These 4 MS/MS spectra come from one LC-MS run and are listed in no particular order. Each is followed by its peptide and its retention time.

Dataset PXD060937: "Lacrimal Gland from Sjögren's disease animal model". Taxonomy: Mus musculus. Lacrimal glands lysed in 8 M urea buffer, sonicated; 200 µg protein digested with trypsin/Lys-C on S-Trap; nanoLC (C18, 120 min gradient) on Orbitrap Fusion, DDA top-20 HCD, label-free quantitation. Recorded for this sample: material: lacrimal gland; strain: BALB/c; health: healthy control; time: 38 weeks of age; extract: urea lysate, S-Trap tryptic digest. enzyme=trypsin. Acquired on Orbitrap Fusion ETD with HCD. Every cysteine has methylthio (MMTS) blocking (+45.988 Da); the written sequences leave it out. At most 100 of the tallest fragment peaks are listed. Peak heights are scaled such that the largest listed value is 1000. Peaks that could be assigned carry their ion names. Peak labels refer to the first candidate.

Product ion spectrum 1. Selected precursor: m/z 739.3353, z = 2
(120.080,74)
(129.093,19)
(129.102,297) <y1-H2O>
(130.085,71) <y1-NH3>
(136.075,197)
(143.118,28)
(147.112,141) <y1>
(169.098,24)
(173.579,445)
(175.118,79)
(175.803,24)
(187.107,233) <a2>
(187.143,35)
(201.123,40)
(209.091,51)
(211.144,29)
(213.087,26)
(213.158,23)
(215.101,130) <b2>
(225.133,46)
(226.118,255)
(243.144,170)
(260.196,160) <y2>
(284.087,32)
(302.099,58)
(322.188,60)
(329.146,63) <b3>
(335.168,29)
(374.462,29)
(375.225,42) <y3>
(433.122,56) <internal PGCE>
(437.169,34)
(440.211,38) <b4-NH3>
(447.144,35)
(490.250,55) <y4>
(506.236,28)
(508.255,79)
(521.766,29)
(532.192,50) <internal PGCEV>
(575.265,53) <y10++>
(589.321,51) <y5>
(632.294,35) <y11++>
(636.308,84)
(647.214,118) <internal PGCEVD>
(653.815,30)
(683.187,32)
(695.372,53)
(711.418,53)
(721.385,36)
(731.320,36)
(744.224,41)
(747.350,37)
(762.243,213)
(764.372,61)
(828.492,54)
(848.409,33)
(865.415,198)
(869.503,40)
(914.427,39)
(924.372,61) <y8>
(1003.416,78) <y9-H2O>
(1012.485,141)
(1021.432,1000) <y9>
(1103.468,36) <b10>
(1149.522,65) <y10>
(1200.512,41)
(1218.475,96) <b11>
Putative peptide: DVNKPGCEVDDLK (confidence 99%)
RT (min): 53.7

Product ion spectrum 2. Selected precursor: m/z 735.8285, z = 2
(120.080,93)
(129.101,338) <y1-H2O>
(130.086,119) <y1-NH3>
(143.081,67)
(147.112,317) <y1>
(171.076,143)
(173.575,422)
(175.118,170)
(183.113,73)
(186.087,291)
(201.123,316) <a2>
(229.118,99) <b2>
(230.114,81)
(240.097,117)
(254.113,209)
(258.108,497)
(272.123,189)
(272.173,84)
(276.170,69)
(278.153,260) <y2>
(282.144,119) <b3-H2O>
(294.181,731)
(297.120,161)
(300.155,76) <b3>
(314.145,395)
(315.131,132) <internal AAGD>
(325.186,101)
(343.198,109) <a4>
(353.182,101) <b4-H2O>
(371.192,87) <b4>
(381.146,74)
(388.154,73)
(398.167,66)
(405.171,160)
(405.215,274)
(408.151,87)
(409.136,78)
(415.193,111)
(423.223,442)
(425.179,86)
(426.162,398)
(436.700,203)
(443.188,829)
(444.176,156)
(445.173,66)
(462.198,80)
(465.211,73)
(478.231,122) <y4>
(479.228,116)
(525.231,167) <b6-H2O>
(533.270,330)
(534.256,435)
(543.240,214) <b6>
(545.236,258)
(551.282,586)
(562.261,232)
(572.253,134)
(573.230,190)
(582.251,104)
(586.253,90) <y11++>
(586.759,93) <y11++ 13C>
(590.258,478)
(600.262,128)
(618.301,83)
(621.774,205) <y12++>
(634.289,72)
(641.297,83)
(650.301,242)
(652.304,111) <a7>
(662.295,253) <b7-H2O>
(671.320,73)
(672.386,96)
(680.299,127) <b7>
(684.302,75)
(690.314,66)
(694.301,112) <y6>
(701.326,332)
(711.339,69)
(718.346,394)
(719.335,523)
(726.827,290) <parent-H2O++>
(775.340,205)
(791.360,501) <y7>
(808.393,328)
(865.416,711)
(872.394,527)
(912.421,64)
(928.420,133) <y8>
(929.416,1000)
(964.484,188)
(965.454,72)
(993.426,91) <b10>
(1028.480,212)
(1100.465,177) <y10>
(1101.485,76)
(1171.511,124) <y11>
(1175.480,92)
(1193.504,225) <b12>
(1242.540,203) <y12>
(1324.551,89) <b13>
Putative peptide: EVAAGDHPTDAEMK (confidence 99%)
RT (min): 24.7

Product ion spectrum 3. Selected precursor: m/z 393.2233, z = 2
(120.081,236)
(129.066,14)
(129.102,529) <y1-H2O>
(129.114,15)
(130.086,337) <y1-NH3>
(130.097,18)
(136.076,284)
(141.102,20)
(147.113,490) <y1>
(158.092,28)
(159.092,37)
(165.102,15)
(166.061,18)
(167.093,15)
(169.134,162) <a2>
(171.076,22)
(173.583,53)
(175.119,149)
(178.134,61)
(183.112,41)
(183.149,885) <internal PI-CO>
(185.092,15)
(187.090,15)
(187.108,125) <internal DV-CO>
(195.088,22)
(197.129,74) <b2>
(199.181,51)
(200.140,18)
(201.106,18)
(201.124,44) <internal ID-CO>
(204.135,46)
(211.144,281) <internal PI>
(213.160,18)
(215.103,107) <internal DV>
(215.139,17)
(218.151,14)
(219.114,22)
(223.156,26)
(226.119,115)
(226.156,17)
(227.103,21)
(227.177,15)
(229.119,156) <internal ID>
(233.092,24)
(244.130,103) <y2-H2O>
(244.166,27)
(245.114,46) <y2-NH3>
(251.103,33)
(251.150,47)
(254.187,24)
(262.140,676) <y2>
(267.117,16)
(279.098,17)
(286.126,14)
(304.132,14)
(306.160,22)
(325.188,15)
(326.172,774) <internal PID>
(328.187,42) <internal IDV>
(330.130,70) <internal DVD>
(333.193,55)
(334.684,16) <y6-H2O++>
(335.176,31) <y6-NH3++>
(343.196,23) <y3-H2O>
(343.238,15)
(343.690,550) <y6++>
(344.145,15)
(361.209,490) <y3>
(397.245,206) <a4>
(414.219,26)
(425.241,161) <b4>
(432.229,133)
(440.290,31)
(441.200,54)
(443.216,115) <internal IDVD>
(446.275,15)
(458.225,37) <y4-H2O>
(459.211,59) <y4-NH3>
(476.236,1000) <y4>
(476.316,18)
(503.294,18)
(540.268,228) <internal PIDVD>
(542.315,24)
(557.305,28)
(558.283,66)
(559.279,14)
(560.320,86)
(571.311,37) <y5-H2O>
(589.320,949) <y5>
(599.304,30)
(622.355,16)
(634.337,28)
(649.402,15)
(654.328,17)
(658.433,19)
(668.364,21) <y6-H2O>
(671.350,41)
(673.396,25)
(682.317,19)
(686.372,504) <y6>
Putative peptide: VPIDVDK (confidence 99%)
RT (min): 25.3

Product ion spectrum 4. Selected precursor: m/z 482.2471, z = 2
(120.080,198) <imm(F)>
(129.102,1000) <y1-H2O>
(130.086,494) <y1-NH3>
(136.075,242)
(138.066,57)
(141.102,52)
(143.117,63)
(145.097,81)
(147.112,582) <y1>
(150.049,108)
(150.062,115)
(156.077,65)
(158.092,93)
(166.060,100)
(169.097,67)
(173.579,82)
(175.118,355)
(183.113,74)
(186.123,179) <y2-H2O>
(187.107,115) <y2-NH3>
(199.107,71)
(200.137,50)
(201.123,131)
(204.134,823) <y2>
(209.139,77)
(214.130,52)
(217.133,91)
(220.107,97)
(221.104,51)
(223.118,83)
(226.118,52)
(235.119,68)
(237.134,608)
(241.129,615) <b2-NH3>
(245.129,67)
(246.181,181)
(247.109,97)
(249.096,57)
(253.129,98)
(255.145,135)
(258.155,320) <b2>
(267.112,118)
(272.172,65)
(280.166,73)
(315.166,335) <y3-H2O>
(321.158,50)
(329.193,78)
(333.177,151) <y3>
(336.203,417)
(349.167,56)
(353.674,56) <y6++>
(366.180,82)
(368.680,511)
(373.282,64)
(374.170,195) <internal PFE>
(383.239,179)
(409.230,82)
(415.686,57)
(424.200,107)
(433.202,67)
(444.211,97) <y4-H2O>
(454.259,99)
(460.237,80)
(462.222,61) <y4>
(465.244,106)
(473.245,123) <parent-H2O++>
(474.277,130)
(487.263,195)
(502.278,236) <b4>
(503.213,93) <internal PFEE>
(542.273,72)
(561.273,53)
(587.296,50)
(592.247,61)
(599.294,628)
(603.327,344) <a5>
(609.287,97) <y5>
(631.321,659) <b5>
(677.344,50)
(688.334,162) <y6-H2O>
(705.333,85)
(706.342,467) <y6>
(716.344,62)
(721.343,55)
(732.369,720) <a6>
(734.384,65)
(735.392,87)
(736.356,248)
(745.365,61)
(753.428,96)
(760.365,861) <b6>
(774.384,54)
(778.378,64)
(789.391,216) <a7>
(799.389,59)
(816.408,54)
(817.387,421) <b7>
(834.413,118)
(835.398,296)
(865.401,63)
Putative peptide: TRPFEEGK (confidence 99%)
RT (min): 27.4